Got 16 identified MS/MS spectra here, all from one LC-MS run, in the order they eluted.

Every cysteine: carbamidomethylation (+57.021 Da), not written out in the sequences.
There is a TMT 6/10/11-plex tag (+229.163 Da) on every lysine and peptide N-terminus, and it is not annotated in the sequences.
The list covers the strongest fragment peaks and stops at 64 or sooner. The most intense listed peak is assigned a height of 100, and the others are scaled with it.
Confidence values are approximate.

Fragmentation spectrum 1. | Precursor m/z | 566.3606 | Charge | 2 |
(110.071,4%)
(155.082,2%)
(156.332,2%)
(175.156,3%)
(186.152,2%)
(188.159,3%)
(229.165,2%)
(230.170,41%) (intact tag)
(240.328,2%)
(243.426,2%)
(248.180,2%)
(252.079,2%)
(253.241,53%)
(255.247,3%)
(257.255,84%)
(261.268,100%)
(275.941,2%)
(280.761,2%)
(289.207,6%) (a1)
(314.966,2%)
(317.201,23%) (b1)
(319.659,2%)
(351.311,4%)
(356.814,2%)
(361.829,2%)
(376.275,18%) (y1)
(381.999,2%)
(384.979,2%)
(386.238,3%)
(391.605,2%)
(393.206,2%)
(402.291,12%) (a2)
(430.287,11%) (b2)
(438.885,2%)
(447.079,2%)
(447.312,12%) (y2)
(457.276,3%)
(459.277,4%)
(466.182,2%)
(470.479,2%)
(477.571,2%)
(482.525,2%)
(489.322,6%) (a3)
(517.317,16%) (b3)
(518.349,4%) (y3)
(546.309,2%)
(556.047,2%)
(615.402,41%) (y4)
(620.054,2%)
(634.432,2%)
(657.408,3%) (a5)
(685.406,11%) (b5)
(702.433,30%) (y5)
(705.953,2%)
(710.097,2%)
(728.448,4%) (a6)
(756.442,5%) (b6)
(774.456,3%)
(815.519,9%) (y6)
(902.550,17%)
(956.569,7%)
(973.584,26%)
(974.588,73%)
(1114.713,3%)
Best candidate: SISPAAK - 99%
Taxon: Mytilus galloprovincialis | Measured neutral mass: 1130.707 Da

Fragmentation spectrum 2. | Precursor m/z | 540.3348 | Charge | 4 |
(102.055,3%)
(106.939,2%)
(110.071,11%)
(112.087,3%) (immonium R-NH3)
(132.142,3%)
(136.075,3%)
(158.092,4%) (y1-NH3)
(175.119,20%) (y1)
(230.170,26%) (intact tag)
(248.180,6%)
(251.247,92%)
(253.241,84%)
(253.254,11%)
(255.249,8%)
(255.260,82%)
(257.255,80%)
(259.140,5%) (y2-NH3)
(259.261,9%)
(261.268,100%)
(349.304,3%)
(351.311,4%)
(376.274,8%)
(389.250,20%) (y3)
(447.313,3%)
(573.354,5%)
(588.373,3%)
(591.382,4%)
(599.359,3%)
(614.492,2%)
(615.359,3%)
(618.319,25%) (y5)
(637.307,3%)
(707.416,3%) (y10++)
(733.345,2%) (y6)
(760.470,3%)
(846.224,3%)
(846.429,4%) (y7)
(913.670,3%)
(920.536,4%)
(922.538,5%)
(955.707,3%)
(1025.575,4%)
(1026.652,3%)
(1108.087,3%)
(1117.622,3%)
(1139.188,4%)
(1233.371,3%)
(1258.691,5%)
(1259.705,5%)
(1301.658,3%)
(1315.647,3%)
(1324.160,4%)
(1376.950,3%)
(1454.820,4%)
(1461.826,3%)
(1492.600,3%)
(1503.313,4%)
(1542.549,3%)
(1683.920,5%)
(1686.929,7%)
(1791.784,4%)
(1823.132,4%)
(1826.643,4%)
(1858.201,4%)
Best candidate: GTKPIKLDNDITR - 90%
Taxon: Mytilus galloprovincialis | Measured neutral mass: 2157.310 Da

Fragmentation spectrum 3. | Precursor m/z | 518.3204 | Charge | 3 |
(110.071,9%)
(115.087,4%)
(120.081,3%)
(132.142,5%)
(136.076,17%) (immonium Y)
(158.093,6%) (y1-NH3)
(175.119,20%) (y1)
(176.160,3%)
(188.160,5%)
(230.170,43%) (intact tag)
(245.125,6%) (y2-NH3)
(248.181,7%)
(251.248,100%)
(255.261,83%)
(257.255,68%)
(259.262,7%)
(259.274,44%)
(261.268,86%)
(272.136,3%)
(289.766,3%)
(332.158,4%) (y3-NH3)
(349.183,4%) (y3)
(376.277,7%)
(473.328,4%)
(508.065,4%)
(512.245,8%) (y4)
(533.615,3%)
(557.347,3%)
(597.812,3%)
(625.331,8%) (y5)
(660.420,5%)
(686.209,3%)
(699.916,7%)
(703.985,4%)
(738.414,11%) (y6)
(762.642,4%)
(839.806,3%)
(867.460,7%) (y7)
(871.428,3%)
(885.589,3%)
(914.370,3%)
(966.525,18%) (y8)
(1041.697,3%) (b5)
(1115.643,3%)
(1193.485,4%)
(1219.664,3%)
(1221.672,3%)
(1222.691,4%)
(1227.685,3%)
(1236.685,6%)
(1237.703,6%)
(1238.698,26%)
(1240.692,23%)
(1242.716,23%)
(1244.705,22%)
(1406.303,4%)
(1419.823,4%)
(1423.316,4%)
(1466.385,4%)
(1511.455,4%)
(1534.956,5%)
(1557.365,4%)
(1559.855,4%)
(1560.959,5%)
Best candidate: KVEILYSSR - 90%
Taxon: Mytilus galloprovincialis | Measured neutral mass: 1551.939 Da

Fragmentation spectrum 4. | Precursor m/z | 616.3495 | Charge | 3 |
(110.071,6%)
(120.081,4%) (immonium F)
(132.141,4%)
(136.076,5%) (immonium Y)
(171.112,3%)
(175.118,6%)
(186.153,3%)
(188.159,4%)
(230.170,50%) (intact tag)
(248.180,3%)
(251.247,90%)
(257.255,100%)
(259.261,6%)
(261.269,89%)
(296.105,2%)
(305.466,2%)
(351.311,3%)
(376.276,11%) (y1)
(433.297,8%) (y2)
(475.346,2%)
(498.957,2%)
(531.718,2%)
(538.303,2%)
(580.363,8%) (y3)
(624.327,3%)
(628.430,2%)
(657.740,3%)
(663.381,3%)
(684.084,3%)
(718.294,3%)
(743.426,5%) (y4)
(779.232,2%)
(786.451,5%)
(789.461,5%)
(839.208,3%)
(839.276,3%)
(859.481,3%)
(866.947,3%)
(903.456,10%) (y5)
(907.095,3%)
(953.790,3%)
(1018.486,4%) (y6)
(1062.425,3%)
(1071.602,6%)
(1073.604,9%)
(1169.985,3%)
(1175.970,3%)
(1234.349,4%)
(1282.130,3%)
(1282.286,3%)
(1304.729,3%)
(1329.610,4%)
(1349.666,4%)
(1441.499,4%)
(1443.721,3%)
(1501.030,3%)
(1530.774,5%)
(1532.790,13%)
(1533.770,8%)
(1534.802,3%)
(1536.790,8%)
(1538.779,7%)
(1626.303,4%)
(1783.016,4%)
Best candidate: LKEDCYFGK - 90%
Measured neutral mass: 1846.027 Da

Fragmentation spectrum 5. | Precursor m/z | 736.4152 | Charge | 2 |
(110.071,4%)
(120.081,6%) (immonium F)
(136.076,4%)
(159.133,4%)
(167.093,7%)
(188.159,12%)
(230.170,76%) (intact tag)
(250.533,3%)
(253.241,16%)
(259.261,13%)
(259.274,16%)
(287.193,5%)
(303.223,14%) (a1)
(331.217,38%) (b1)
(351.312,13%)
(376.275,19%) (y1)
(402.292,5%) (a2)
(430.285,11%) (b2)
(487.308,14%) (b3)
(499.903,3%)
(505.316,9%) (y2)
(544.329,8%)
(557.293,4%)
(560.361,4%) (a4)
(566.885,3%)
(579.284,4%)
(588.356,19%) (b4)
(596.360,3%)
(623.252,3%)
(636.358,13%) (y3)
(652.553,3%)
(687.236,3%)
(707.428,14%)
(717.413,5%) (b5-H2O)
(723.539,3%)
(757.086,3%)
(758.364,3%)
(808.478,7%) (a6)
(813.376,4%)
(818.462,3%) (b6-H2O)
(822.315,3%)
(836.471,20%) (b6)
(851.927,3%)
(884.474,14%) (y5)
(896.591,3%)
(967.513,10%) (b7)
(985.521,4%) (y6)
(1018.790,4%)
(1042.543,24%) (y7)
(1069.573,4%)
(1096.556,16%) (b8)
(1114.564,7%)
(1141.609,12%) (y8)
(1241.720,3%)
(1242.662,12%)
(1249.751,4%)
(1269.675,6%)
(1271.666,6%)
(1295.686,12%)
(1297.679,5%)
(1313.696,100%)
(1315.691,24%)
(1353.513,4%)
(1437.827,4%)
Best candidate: TVGTFTMEK - 99%
Taxon: Mytilus galloprovincialis | Measured neutral mass: 1470.816 Da

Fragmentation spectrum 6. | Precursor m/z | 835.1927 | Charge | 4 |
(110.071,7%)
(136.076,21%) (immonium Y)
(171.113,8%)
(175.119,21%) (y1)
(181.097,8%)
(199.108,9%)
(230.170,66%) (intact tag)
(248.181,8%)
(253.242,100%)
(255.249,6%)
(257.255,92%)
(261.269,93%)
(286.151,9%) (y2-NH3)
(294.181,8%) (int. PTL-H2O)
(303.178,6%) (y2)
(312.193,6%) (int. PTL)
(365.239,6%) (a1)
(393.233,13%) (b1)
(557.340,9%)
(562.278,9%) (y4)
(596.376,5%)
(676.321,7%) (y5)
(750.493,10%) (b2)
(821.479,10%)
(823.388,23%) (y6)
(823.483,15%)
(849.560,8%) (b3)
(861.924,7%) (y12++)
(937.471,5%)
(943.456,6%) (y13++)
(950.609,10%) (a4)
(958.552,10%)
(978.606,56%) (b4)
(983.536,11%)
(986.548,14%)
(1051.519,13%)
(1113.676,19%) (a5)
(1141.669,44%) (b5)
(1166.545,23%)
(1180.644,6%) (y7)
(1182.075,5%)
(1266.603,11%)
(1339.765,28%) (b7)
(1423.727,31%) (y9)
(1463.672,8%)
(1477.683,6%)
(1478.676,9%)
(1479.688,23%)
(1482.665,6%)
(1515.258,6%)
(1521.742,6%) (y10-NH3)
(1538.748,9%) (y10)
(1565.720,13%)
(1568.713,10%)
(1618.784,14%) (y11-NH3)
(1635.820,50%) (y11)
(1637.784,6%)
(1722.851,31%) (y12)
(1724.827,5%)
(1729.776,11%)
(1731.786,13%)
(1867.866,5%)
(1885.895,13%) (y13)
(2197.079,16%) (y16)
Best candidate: YKVEYPTLYSPDNEKFNCVQR - 99%
Taxon: Mytilus galloprovincialis | Measured neutral mass: 3336.742 Da

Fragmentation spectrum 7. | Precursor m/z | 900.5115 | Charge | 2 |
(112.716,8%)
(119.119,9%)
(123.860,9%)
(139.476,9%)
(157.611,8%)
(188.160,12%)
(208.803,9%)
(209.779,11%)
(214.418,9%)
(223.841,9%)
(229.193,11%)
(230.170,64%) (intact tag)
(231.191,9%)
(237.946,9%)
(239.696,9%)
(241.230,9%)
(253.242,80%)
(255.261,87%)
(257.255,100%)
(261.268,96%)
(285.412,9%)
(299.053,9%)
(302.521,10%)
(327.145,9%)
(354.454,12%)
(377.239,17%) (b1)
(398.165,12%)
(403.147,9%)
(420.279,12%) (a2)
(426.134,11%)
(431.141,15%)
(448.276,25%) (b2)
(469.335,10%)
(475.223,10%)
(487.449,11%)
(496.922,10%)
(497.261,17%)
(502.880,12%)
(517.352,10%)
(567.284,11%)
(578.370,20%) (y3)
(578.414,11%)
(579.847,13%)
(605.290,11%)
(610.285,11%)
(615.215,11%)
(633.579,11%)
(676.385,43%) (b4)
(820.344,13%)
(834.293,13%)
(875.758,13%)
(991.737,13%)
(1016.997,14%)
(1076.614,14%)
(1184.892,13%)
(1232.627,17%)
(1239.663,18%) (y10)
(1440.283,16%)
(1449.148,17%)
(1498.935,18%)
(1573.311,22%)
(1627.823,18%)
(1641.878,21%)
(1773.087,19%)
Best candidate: FAIDSSTGTITTK - 90%
Taxon: Mytilus galloprovincialis | Measured neutral mass: 1799.008 Da

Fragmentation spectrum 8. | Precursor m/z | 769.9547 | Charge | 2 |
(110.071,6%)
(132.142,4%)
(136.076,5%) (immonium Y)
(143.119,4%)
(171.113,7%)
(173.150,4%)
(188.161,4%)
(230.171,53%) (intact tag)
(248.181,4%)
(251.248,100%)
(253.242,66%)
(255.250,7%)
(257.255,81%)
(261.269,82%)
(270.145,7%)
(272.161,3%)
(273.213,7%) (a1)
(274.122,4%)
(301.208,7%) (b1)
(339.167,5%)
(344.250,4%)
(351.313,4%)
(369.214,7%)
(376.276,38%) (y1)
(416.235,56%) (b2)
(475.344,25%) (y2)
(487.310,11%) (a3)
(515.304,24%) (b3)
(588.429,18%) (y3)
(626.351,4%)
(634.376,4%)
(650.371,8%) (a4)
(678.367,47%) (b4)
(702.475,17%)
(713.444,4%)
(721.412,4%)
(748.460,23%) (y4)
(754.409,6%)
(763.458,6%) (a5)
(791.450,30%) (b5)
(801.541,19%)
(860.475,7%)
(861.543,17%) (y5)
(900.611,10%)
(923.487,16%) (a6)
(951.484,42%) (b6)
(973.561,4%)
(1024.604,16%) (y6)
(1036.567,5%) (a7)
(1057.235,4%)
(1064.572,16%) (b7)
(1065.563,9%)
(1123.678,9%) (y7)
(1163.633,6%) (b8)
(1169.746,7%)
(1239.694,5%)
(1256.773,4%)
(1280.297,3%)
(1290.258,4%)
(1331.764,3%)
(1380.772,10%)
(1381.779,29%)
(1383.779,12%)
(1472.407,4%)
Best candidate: ADVYLCLVK - 99%
Taxon: Mytilus galloprovincialis | Measured neutral mass: 1537.895 Da

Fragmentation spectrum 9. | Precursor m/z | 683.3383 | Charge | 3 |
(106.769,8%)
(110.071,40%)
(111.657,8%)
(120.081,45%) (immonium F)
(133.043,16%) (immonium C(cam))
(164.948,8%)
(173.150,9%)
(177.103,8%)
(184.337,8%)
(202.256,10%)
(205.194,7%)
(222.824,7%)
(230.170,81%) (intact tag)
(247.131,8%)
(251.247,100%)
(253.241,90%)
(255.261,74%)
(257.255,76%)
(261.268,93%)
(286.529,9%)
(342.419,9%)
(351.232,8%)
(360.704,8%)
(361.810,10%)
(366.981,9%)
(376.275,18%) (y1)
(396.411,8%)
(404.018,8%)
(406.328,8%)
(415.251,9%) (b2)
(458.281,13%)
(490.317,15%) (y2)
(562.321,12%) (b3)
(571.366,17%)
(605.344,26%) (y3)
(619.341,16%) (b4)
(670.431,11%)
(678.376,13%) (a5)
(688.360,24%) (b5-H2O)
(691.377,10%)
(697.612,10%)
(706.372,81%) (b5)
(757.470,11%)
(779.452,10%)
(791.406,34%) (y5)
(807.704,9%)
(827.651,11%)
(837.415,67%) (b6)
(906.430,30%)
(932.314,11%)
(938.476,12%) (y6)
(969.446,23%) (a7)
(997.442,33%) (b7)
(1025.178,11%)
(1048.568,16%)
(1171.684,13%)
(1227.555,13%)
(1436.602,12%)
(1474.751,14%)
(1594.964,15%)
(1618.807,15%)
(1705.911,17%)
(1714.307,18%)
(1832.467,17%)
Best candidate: NAFGSMCIFGEDNK - 99%
Taxon: Mytilus galloprovincialis | Measured neutral mass: 2046.993 Da

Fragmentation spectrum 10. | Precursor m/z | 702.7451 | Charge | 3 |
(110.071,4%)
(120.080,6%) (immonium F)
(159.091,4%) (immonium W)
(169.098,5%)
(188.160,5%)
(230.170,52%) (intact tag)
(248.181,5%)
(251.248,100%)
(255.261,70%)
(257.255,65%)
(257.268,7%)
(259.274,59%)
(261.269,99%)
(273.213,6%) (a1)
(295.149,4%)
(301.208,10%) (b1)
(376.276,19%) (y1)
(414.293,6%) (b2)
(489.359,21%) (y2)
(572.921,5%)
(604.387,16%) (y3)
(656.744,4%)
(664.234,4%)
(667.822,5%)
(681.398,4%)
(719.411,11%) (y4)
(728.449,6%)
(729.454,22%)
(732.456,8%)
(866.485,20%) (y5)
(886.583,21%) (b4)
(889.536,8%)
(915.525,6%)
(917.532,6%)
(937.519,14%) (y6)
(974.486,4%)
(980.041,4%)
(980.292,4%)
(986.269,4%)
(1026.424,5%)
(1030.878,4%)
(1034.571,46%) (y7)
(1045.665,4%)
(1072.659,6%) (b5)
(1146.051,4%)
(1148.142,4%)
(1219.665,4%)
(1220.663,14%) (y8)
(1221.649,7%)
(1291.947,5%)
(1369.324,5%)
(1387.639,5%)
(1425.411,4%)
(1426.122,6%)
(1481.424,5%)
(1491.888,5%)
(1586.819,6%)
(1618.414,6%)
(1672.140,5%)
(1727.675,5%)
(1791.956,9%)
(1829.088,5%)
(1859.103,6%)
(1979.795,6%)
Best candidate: ALKDWPAFDDLK - 99%
Taxon: Mytilus galloprovincialis | Measured neutral mass: 2105.213 Da

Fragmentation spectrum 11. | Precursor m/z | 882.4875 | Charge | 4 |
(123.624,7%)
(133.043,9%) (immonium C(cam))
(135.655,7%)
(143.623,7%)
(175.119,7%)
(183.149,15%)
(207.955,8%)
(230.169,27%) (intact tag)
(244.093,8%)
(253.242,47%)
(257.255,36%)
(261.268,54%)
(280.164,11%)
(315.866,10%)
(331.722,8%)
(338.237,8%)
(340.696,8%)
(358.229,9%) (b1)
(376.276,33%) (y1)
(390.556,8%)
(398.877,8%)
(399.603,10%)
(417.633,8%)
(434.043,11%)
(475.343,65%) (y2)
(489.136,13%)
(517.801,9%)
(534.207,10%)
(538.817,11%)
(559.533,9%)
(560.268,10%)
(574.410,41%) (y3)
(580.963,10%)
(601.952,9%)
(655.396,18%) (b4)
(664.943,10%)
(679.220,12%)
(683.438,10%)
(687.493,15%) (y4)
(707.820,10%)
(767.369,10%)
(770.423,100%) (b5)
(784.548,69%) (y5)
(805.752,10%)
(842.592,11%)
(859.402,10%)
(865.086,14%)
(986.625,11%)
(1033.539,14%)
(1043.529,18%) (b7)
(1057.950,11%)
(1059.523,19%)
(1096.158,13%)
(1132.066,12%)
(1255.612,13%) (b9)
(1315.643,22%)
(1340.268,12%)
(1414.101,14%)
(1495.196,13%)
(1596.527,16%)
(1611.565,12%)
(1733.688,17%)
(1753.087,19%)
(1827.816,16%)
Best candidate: QSPIDICPDKITCDQQLANSPLVVK - 90%
Taxon: Mytilus galloprovincialis | Measured neutral mass: 3525.921 Da

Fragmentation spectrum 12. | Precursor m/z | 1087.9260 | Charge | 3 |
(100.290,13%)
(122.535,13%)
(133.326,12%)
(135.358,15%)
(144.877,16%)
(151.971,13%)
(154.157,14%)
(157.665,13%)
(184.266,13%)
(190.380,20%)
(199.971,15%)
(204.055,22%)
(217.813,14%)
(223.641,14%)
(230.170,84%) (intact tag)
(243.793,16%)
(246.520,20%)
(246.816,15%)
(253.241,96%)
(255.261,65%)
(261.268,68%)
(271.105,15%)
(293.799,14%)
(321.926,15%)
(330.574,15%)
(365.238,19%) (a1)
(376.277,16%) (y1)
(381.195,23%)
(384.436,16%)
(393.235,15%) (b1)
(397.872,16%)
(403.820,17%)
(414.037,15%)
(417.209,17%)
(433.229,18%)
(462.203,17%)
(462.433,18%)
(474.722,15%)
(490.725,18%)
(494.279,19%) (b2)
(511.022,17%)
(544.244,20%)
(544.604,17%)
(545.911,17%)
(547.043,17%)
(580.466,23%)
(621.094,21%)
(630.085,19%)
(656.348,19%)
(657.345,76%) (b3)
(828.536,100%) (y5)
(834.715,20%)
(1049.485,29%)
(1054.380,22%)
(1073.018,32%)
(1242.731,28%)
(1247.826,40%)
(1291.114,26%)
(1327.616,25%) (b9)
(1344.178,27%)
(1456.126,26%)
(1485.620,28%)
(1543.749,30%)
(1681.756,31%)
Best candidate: YTYPQTESQEYGWITKPLIEK - 90%
Taxon: Mytilus galloprovincialis | Measured neutral mass: 3260.756 Da

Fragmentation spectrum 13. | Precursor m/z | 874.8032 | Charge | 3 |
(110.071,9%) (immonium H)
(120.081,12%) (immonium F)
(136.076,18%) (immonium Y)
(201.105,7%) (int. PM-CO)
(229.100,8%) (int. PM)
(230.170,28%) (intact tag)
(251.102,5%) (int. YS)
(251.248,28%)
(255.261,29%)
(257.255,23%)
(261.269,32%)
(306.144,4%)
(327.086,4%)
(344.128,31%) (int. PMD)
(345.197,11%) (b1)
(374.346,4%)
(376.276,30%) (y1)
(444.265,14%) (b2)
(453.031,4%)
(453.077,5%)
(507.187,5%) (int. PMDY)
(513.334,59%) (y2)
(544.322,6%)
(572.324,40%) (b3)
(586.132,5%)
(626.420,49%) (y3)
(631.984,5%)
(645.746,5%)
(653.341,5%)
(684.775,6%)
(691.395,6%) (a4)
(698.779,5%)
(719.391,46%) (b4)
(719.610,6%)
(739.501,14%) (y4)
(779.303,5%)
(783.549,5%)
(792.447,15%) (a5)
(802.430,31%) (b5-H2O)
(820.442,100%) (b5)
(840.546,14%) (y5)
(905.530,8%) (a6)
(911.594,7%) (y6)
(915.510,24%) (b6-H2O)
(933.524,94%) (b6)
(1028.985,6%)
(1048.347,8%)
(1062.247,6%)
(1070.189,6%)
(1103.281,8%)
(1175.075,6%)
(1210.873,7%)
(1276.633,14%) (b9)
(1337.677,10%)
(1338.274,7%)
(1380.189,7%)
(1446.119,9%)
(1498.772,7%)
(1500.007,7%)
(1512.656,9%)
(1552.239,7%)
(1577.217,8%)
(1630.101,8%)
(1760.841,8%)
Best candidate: DVQFTLPMDYSANATILHK - 99%
Taxon: Mytilus galloprovincialis | Measured neutral mass: 2621.388 Da

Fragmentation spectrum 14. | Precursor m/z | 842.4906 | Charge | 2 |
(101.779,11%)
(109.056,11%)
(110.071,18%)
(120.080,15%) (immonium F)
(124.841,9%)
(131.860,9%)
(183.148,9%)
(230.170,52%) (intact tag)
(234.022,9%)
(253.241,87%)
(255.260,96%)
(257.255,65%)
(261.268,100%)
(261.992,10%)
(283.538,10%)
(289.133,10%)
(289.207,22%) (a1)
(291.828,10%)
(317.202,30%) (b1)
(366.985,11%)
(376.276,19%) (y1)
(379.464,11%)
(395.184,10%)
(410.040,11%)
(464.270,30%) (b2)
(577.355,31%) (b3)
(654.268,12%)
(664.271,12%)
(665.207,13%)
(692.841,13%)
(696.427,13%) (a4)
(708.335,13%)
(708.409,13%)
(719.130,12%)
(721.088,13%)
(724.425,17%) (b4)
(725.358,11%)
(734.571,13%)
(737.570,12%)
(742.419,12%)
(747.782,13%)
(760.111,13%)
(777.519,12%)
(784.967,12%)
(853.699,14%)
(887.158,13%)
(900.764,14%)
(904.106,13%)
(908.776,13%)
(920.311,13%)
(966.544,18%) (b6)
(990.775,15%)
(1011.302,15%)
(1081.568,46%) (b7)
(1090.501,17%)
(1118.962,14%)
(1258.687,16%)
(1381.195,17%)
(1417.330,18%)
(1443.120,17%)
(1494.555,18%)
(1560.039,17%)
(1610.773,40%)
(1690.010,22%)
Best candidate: SFLFLEDVQK - 99%
Taxon: Mytilus galloprovincialis | Measured neutral mass: 1682.967 Da

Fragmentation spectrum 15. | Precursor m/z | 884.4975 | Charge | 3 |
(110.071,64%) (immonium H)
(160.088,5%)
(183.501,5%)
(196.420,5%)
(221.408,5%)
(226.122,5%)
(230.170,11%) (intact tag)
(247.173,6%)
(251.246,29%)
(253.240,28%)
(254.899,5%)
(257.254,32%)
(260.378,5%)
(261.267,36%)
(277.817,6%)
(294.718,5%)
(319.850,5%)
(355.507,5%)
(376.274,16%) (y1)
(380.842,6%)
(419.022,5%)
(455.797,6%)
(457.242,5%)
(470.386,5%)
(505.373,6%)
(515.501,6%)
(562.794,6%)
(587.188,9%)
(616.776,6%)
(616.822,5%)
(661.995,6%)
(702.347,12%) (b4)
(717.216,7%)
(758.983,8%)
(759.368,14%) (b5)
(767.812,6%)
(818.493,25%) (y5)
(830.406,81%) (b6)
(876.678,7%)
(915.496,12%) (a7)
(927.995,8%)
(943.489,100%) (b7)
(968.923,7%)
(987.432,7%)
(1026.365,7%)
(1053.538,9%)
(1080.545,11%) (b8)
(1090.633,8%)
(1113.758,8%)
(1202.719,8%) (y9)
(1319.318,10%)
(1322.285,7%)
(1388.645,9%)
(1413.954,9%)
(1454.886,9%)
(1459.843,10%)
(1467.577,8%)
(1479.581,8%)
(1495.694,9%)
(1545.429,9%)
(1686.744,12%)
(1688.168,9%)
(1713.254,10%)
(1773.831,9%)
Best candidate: LEDDGAIHIANALASLNTNLK - 90%
Taxon: Mytilus galloprovincialis | Measured neutral mass: 2650.471 Da

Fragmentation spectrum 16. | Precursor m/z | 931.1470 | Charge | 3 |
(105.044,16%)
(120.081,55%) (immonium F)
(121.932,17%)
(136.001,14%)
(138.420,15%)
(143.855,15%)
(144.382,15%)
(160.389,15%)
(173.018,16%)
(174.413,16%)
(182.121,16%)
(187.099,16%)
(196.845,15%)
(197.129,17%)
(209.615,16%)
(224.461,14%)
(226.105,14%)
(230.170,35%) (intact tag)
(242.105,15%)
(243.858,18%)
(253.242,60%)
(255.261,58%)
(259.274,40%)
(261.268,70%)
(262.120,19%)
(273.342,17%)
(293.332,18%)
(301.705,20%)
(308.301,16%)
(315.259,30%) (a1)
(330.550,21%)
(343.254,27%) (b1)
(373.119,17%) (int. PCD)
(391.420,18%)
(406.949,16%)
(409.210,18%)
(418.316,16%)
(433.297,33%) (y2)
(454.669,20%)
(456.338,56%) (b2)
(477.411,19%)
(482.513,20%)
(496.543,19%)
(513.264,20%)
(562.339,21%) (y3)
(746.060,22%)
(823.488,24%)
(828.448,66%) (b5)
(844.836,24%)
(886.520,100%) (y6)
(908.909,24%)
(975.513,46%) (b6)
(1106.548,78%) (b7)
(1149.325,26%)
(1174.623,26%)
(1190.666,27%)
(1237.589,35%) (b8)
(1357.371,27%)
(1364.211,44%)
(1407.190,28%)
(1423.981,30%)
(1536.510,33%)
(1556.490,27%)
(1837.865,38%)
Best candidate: LIPCDFMMPVETQNPVQEGK - 90%
Taxon: Mytilus galloprovincialis | Measured neutral mass: 2790.419 Da

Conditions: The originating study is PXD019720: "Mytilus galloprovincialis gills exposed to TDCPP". Taxonomy: Mytilus galloprovincialis. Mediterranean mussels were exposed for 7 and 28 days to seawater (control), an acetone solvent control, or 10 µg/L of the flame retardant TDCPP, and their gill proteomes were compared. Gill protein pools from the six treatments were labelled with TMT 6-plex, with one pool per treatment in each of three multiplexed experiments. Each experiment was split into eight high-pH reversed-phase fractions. Conditions of this sample: run type: fraction series; material: gills; mixed conditions: control, solvent control (acetone) and TDCPP 10 µg/L at 7 and 28 days; extract: high pH reversed-phase peptide fraction; fraction: fraction 6. Proteolysis: trypsin. Spectra were acquired on LTQ Orbitrap Elite.